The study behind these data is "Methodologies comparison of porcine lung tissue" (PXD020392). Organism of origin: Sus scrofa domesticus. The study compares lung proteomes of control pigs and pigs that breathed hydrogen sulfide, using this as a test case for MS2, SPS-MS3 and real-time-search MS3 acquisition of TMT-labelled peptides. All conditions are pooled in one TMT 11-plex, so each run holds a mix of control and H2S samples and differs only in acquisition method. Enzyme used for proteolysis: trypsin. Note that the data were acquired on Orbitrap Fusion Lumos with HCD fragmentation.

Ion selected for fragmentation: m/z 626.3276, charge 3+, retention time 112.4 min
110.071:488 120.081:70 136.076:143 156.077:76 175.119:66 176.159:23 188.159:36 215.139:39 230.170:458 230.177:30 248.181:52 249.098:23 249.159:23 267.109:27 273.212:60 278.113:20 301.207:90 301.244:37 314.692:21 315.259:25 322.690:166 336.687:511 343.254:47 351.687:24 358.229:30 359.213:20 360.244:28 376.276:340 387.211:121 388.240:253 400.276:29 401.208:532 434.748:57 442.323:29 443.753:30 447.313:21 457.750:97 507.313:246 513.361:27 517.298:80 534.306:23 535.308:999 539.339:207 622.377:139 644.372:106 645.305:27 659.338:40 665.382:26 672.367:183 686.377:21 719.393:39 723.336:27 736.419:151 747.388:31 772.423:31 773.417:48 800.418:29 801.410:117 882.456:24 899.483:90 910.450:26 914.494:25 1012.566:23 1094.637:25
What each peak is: 110.07 -> imm. H, 120.08 -> imm. F, 136.08 -> imm. Y, 230.17 -> intact tag, 249.10 -> int. HE-H2O, 267.11 -> int. HE, 273.21 -> a1, 278.11 -> int. YN, 301.21 -> b1, 336.69 -> b4++, 360.24 -> a2, 376.28 -> y1, 388.24 -> b2, 401.21 -> b5++, 457.75 -> b6++, 507.31 -> a3, 517.30 -> b3-H2O, 535.31 -> b3, 539.34 -> y2, 622.38 -> y3-CH4SO, 644.37 -> a4, 672.37 -> b4, 686.38 -> y3, 736.42 -> y4-CH4SO, 773.42 -> a5, 800.42 -> y4, 801.41 -> b5, 899.48 -> y5-CH4SO, 914.49 -> b6, 1012.57 -> y6-CH4SO
Putative IDs:
1) [+229.1629]-ASFHELYNM[+15.9949]YK[+229.1629], probability 99%
Elemental formula: C81[13C]8H131N17[15N]2O23S | Calculated monoisotopic mass: 1875.9595 Da | Error: +0.8 ppm | Matched intensity: 81% | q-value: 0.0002 | Source protein: Unconventional myosin-VI (MYO6, A0A4X1V1K9) | Protein positions: 709-719 | Measured neutral mass: 1875.961 Da